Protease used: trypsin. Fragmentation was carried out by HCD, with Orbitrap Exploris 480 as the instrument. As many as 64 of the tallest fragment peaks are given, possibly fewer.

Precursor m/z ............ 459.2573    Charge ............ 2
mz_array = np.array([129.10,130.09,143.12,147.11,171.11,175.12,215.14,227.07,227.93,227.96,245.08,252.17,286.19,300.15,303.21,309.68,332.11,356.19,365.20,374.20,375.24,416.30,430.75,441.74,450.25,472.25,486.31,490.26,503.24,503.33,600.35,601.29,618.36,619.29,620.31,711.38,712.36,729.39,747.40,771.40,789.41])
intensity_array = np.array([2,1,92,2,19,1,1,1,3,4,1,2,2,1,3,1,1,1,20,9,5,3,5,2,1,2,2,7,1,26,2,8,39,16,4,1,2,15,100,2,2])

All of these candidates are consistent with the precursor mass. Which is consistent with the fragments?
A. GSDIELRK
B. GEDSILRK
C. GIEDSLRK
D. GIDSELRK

It's C: GIEDSLRK. Matched b and y ions stand at 5 for A, 5 for B, 13 for C and 8 for D.

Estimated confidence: 99%
Ions assigned:
- 129.10: y1-H2O
- 130.09: y1-NH3
- 143.12: a2
- 147.11: y1
- 171.11: b2
- 227.07: int ED-H2O
- 245.08: int ED
- 252.17: y4++
- 286.19: y2-NH3
- 300.15: b3
- 303.21: y2
- 309.68: y5++
- 365.20: y6-H2O++
- 374.20: y6++
- 416.30: y3
- 430.75: y7++
- 450.25: prec-H2O++
- 472.25: int DSLR
- 486.31: y4-NH3
- 503.33: y4
- 600.35: y5-H2O
- 618.36: y5
- 729.39: y6-H2O
- 747.40: y6
- 771.40: b7